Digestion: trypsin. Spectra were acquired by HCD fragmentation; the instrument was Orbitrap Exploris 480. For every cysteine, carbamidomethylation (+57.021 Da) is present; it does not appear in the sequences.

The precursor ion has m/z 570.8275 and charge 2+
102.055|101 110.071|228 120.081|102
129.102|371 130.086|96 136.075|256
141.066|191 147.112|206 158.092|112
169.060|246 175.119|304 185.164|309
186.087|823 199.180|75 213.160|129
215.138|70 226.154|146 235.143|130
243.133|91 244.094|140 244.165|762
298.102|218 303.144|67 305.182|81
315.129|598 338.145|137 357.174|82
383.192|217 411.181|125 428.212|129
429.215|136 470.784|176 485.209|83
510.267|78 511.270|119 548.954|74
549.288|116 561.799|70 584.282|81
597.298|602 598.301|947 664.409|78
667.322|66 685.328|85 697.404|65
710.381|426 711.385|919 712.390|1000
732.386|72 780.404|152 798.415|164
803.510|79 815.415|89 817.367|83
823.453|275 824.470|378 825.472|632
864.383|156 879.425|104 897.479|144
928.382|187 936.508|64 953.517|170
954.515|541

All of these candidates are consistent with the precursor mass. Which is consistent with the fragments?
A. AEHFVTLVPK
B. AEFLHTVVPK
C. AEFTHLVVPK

Answer: A

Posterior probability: 0.90
Fragment assignments:
102.055 immonium E
110.071 immonium H
120.081 immonium F
129.102 y1-H2O
130.086 y1-NH3
147.112 y1
226.154 y2-H2O
244.165 y2
338.145 b3
470.784 y8++
485.209 b4
584.282 b5
667.322 b6-H2O
685.328 b6
780.404 b7-H2O
798.415 b7
897.479 b8
Probably co-isolated: ANELISTYAR, charge 2, m/z 569.30; its peaks: y1 175.119, b2 186.087, b3 315.129, b4 428.212, y4 510.267, y5 597.298, y6 710.381